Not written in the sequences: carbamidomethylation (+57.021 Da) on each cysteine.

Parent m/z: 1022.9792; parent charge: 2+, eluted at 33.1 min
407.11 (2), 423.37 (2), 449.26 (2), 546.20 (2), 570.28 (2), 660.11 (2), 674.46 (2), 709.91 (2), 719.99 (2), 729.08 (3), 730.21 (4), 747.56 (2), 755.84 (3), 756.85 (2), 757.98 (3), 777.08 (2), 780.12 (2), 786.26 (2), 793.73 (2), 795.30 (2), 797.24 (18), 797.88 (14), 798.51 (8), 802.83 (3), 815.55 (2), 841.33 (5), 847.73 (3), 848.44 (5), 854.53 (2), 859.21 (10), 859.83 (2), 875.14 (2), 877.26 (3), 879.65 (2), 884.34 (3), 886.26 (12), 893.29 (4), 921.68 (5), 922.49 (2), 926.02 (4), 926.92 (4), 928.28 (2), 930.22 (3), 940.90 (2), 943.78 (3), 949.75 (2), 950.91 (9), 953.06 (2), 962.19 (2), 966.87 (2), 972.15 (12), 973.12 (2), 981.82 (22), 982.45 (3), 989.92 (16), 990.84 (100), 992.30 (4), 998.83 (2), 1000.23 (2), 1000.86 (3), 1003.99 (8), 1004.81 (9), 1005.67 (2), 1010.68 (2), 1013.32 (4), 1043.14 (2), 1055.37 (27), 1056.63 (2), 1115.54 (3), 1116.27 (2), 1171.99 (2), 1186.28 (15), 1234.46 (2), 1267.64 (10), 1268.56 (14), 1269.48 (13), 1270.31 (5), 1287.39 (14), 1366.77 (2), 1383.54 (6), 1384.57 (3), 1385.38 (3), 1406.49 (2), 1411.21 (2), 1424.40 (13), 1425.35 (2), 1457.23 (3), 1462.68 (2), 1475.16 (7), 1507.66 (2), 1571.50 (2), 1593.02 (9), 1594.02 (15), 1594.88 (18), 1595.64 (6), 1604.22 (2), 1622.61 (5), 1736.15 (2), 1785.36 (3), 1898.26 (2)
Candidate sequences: {"TGDAEM[+15.9949]HTMPTSTVFYLK": "99%"}
Mods: oxidation on M6
Theoretical neutral mass: 2043.9282 Da
Precursor mass error: +7.7 ppm
Cleavages seen: 10 of 17
Source protein: Oligopeptide transport system substrate-binding protein (C8U37_10833, A0A2T5IKW5)
Organism: Trichococcus patagoniensis
Neutral mass: 2043.944 Da
Residues the ladder does not order: T1-G2, A4-E5, P10-V14, L17-K18
Explained peaks: [(570.28, "y4"), (1055.37, "y9"), (1186.28, "y10"), (1287.39, "y11"), (1424.40, "y12"), (786.26, "y13^2+"), (886.26, "y15^2+"), (943.78, "y16^2+"), (757.98, "b7"), (859.21, "b8"), (989.92, "b9"), (1475.16, "b14"), (1622.61, "b15"), (1785.36, "b16"), (1457.23, "b14-18"), (730.21, "a7"), (962.19, "a9"), (972.15, "b9-18 or y17^2+"), (1425.35, "y12 isotope")]

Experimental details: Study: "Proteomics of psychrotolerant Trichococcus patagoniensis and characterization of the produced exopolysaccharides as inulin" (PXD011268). Taxonomy: Trichococcus patagoniensis. The sample: strain: DSM 18806T; material: cells; treatment: growth at 30 °C; extract: French press lysate, in-gel tryptic digest; fraction: gel slice a. Digestion was done with trypsin. Spectra were acquired by CID fragmentation; the instrument was LTQ Orbitrap. MS2 resolution: low (0.5 m/z tolerance).